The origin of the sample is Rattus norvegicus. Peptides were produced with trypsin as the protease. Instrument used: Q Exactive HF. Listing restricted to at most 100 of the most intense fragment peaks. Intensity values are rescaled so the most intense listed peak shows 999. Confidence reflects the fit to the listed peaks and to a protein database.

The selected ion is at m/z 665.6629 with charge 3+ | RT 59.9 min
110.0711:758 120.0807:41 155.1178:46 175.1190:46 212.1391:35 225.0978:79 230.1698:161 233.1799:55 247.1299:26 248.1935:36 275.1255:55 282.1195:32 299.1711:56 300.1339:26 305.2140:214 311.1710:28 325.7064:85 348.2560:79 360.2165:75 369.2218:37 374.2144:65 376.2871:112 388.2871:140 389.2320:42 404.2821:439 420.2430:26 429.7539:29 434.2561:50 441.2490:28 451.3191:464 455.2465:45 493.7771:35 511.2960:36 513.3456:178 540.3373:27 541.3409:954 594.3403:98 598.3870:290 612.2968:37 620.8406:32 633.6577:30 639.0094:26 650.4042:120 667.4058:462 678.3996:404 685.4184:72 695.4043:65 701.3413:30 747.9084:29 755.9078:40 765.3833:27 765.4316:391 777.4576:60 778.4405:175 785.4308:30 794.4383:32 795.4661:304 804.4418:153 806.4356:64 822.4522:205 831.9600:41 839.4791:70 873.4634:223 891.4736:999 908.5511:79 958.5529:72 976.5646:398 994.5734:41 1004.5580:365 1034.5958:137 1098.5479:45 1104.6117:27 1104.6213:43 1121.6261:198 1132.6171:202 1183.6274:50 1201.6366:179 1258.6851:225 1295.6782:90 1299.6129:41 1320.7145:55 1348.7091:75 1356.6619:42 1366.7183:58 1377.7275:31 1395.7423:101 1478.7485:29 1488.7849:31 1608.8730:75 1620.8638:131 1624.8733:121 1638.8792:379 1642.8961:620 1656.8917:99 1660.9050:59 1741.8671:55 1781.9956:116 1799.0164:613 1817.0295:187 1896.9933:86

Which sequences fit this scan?
(tmtpro)-VHHSGS(ph)IQS(ph)FK(tmtpro)
Assignment confidence: 95%

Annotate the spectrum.
110.07: imm. H
120.08: imm. F
225.10: internal-HS
247.13: internal-HH-CO
275.13: internal-HH
282.12: internal-HSG
305.21: intact tag
374.21: b4-H2O^2
376.29: a1
404.28: b1
451.32: y1
513.35: a2
541.34: b2
598.39: y2
650.40: a3
667.41: y3-H3PO4
678.40: b3
765.38: y3
765.43: b4
795.47: y4-H3PO4
804.44: b5-H2O
822.45: b5
891.47: b6-H3PO4
908.55: y5-H3PO4
1004.56: b7-H3PO4
1132.62: b8-H3PO4
1299.61: b9-H3PO4
1356.66: y9-H3PO4

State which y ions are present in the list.
y1, y2 and y3.